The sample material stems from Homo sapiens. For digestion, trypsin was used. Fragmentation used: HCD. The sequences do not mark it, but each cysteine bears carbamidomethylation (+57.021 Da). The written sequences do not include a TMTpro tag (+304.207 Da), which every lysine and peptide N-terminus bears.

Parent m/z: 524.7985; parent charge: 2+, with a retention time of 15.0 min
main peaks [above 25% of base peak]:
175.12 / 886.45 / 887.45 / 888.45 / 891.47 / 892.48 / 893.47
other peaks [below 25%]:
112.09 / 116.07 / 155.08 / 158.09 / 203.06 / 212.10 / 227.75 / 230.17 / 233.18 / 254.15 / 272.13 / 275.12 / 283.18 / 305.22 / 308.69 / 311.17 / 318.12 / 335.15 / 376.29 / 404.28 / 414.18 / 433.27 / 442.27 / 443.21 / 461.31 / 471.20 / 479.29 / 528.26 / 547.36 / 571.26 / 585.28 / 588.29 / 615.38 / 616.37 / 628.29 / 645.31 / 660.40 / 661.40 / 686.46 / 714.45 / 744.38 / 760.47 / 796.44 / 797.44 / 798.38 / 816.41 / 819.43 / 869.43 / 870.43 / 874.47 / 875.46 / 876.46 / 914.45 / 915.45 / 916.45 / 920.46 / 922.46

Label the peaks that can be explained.
| m/z | ion |
|---|---|
| 175.12 | y1+ +R |
| 335.15 | y2+ +C |
| 588.29 | y5+ +PGV |
| 645.31 | y6+ +G |
| 404.28 | b1+ +V |
| 461.31 | b2+ +G |
| 615.38 | b4+ +PG |
| 714.45 | b5+ +V |
| 874.47 | b6+ +C |
| 158.09 | y1-NH3+ |
| 318.12 | y2-NH3+ |
| 571.26 | y5-NH3+ |
| 628.29 | y6-NH3+ |
| 376.29 | a1+ |
| 686.46 | a5+ |
| 212.10 | int(GPG) |
| 254.15 | int(PGV) |
| 311.17 | int(GPGV) |
| 414.18 | int(PGVC) |
| 112.09 | imm R-NH3 |
| 305.22 | intact tag |

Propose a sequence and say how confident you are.
VGPGVCR
Conf.: 0.95
Could also be: none close

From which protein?
WD repeat-containing protein 74 (WDR74, Q6RFH5), residues 129 to 135.

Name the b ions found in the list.
b1, b2, b4, b5 and b6.